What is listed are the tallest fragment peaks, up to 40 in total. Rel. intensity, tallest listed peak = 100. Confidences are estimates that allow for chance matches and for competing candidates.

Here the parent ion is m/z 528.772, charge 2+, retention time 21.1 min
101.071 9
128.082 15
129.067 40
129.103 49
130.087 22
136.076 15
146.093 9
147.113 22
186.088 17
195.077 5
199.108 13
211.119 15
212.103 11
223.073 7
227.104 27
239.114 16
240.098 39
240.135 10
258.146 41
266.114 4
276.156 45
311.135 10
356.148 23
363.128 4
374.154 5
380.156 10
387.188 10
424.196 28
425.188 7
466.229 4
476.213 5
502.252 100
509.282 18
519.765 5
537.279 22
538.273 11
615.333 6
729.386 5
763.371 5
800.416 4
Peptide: QQANIPEEK, 99%
Modified residues: none | Chemical formula: C44H73N13O17 | Theoretical neutral mass: 1055.5247 Da | Bond coverage: 6 of 8 | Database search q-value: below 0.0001
Assigned peaks: 101.071 (a1), 129.103 (y1-H2O), 130.087 (y1-NH3), 147.113 (y1), 186.088 (internal AN), 199.108 (internal PE-CO), 227.104 (internal PE), 239.114 (b2-H2O), 240.098 (b2-NH3), 258.146 (y2-H2O), 276.156 (y2), 311.135 (b3-NH3), 356.148 (internal PEE), 387.188 (y3-H2O), 424.196 (b4-H2O), 502.252 (y4), 519.765 (parent-H2O++), 537.279 (b5-H2O), 615.333 (y5), 729.386 (y6), 763.371 (b7-H2O), 800.416 (y7)

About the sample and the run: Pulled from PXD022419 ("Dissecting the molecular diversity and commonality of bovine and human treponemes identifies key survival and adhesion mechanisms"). Conditions of this sample: material: cell pellet. The sample was digested using trypsin. The instrument used was Q Exactive.